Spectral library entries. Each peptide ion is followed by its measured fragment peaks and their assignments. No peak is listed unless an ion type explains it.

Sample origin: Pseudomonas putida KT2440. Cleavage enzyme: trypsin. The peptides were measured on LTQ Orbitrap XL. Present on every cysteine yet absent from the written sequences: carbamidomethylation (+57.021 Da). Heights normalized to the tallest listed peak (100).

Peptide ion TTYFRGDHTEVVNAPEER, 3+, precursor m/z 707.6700
175.120 6 y1
304.159 13 y2
489.726 21 b8^2+
530.256 38 y4
531.247 22 b9-H2O^2+
540.246 19 b9^2+
595.762 40 b10-H2O^2+
601.295 21 y5
604.769 100 b10^2+
640.303 6 y16^3+
654.300 51 b11^2+
701.669 21 prec-H2O^3+
701.997 31 prec-NH3^3+
715.335 80 y6
814.403 65 y7
913.469 26 y8
1042.515 18 y9
How sure: 0.99